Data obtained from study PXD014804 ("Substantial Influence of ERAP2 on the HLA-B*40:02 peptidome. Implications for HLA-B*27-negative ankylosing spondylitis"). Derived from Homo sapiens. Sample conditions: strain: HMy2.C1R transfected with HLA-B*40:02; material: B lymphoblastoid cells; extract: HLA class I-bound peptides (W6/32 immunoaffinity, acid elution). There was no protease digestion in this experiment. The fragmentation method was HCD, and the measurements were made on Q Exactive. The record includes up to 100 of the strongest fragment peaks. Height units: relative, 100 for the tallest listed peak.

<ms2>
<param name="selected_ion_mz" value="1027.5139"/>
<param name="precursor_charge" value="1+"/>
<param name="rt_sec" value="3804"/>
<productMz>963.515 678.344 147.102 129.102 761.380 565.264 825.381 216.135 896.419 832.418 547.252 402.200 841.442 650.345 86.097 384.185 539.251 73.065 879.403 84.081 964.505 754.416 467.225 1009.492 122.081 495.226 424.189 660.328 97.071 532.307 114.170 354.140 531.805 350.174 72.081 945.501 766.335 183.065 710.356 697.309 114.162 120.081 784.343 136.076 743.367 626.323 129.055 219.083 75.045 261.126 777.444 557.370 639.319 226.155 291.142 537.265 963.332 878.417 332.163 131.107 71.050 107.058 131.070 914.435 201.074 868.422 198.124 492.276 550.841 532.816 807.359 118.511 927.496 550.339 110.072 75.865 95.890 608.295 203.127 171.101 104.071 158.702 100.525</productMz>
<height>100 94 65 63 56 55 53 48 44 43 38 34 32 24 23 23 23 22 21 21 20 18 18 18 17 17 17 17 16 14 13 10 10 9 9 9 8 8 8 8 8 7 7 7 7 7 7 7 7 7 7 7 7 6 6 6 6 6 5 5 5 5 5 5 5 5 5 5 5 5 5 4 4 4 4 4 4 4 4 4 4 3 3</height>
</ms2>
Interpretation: GESKYLM[Oxidation]AL
ID confidence: high, 99%
Next best: none close
Chemical formula: C45H74N10O15S; Error: +1.0 ppm; Explained intensity: 56%; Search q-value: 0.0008; Measured neutral mass: 1026.507 Da; Residues the ladder does not order: G1-E2
Annotated peaks:
84.081 K-NH3 immonium
86.097 L/I immonium
136.076 Y immonium
332.163 y3-H2O
350.174 y3
384.185 b4-H2O
402.200 b4
424.189 int. YLM[Oxidation]
495.226 int. YLM[Oxidation]A
537.265 a5
547.252 b5-H2O
565.264 b5
626.323 y5
660.328 b6-H2O
678.344 b6
754.416 y6
761.380 b7-CH4SO
825.381 b7
832.418 b8-CH4SO
841.442 y7
868.422 a8
878.417 b8-H2O
879.403 b8-NH3
896.419 b8
963.515 prec-CH4SO
1009.492 prec-H2O